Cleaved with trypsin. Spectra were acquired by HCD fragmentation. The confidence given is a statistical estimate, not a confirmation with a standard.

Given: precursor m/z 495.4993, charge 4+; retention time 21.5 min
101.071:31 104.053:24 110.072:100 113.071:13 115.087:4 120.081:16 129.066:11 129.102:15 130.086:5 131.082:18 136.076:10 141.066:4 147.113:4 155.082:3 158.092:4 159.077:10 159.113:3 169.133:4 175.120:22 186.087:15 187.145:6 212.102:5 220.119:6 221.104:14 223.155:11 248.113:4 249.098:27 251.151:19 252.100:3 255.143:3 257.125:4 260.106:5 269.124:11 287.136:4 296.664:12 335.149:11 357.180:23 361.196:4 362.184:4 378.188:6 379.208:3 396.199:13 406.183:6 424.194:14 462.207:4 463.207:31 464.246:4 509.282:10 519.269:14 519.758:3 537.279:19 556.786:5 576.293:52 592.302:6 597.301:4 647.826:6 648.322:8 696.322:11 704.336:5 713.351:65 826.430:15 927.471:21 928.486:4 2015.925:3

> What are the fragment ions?
* 175.120 = y1
* 335.149 = y2
* 463.207 = y3
* 576.293 = y4
* 713.351 = y5
* 357.180 = y5^2
* 826.430 = y6
* 464.246 = y7^2
* 556.786 = y9^2
* 592.302 = y10^2
* 519.269 = y13^3
* 159.077 = b2
* 287.136 = b3
* 424.194 = b4
* 537.279 = b5
* 158.092 = y1-NH3
* 696.322 = y5-NH3
* 519.758 = y8-NH3^2
* 647.826 = y11-NH3^2
* 141.066 = b2-H2O
* 269.124 = b3-H2O
* 406.183 = b4-H2O
* 131.082 = a2
* 396.199 = a4
* 509.282 = a5
* 129.066 = int. AG
* 186.087 = int. GQ
* 223.155 = int. HI-CO
* 251.151 = int. HI
* 257.125 = int. QAG
* 260.106 = int. MQ
* 379.208 = int. QHI
* 101.071 = immonium Q
* 104.053 = immonium M
* 110.072 = immonium H
* 648.322 = y11-NH3^2 13C

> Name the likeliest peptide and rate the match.
GTQHIMQAGQTLHLQC[Carbamidomethyl]R [near certain, 99%]